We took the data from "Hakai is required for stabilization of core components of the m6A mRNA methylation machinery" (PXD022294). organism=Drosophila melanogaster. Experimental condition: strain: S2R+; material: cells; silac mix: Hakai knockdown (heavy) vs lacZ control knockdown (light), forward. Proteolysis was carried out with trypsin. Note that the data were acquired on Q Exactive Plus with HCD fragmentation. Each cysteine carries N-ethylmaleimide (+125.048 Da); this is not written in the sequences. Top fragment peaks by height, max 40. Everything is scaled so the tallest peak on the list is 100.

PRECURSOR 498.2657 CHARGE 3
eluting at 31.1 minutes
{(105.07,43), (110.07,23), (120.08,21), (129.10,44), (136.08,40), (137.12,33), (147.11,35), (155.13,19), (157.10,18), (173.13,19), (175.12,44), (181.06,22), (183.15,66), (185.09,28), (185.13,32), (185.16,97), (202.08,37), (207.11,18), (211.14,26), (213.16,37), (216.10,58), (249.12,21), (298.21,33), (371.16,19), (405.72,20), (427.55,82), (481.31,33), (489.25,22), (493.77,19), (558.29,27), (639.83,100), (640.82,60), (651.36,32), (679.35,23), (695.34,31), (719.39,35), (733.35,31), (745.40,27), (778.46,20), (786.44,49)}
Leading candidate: IVPSAN[Deamidated]GTTPHNGVK
P(correct): 0.50
Other contenders: none in contention
Precursor neutral mass: 1491.775 Da
Matched peaks:
110.07  imm(H)
129.10  y1-18
147.11  y1
185.16  a2
213.16  b2
427.55  y13^3
640.82  y13^2
651.36  y6